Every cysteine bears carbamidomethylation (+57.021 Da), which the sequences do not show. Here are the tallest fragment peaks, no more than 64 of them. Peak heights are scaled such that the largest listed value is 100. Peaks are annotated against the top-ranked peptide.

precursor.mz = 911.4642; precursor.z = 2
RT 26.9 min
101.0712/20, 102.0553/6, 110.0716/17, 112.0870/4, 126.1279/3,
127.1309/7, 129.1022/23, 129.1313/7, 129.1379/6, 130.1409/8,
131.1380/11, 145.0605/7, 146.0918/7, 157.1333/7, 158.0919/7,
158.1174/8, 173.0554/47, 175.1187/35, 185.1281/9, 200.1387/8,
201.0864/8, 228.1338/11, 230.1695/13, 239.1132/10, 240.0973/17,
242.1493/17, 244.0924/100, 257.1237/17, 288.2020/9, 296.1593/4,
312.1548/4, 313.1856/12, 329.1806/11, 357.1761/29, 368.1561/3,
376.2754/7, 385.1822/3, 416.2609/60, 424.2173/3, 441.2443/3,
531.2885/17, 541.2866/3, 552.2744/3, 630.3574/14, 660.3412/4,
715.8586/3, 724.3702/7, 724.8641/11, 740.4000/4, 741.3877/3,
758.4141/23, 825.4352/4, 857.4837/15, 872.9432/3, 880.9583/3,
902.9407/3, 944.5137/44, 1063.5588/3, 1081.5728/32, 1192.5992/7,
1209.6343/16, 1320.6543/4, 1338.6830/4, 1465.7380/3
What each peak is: {"101.0712": "Imm-Q", "102.0553": "Imm-E", "110.0716": "Imm-H", "112.0870": "Imm-R-NH3", "145.0605": "a1", "157.1333": "AL-CO internal", "158.0919": "y1-NH3", "173.0554": "b1", "175.1187": "y1", "185.1281": "AL internal", "200.1387": "VQ-CO internal", "228.1338": "VQ internal", "242.1493": "LQ internal", "244.0924": "b2", "257.1237": "QQ internal", "288.2020": "y2", "313.1856": "ALQ internal", "329.1806": "a3", "357.1761": "b3", "385.1822": "QQQ internal", "416.2609": "y3", "441.2443": "ALQQ internal", "531.2885": "y4", "541.2866": "y9^2+", "630.3574": "y5", "660.3412": "y11-H2O^2+", "724.3702": "y12-H2O^2+", "724.8641": "y12-NH3^2+", "740.4000": "y6-H2O", "741.3877": "y6-NH3", "758.4141": "y6", "825.4352": "y14^2+", "857.4837": "y7", "902.9407": "prec-NH3^2+", "944.5137": "y8", "1063.5588": "y9-H2O", "1081.5728": "y9", "1192.5992": "y10-NH3", "1209.6343": "y10", "1320.6543": "y11-NH3", "1465.7380": "y12"}
Putative IDs:
  (carb)-EALQQQHSVQVDQLR (0.99)
PTMs: carbamylation on the N-terminus; Molecular formula: C75H124N26O27; Theoretical neutral mass: 1820.9129 Da; Precursor error: +0.5 ppm; Explained intensity: 80%; From protein: NF-kappa-B essential modulator (IKBKG, Q9Y6K9); Protein positions: 189-203; Organism: Homo sapiens; Observed mass: 1820.914 Da; Order not shown by the fragments: none

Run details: Species of origin: Homo sapiens. Conditions of this sample: strain: U1810; material: lung cancer cell line cells; time: 32 h after transfection; method: TMT-10plex, HiRIEF, Q Exactive. The digest was prepared with trypsin. The peptide ions were fragmented by HCD.